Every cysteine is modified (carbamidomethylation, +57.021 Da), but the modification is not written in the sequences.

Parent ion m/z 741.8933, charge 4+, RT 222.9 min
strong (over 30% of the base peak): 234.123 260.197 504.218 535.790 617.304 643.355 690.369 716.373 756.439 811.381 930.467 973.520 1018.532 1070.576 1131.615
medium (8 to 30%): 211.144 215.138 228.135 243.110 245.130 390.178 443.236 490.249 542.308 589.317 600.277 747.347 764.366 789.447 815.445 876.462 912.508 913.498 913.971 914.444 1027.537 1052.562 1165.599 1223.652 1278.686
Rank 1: NFQNIFPPSATLHLSNIPPSVTVDDLK [0.99]
Modifications: none; Elemental formula: C135H210N34O41; Monoisotopic mass: 2963.5393 Da; Mass error: +1.6 ppm; Explained intensity: 53%; Bonds covered: 13 of 26; Source protein: Polypyrimidine tract-binding protein 3 (PTBP3, O95758); Taxon: Homo sapiens; Residues whose order the peaks leave open: N1-Q3, P8-I17, L26-K27
Assigned peaks: 260.20 = y2, 490.25 = y4, 589.32 = y5, 690.37 = y6, 789.45 = y7, 876.46 = y8, 973.52 = y9, 1070.58 = y10, 535.79 = y10(2+), 1052.56 = y20(2+), 390.18 = b3, 504.22 = b4, 617.30 = b5, 764.37 = b6, 600.28 = b5-17, 747.35 = b6-17, 234.12 = a2, 211.14 = int IP, 215.14 = int TL, 228.14 = int NI, 243.11 = int QN, 245.13 = int FP

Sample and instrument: Biological source: Homo sapiens. The proteins underwent trypsin digestion. Fragmentation | HCD.